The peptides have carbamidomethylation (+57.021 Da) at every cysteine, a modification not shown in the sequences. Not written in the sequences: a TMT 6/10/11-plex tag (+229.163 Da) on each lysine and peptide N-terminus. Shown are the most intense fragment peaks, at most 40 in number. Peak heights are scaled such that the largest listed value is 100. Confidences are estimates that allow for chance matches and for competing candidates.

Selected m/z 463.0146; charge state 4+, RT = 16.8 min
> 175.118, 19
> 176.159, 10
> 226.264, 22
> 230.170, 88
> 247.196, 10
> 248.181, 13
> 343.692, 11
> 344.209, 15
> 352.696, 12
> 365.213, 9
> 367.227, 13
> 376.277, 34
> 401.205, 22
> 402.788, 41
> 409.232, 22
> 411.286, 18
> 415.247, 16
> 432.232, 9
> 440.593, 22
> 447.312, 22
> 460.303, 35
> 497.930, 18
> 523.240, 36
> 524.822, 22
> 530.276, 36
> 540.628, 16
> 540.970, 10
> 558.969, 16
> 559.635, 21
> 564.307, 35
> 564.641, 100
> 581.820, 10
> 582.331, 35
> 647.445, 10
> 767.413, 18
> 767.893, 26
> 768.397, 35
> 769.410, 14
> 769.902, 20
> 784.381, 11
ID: NADRDEDKAK - firm, 99%
Molecular formula: C69[13C]12H136N19[15N]3O26
Error: -0.9 ppm
Intensity explained: 47%
Backbone bonds with an ion: 9 of 9
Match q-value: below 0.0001
Neutral mass: 1848.029 Da
Fragment annotation:
ion	m/z
intact tag	230.170
b4^2	343.692
b1	344.209
y1	376.277
b5^2	401.205
y3^2	402.788
b2	415.247
y7^3	440.593
y2	447.312
y4^2	460.303
b7^2	523.240
y5^2	524.822
b3	530.276
y6^2	582.331
b5-17	784.381

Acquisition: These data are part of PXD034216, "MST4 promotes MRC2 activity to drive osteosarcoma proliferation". In terms of species, the sample is from Homo sapiens. Conditions of this sample: strain: SaOS-2; material: osteosarcoma cells; tmt mix: MST4 overexpression and empty vector control, three replicates each. The peptides result from digestion with trypsin. The instrument in this experiment was Orbitrap Fusion; ions were fragmented by HCD.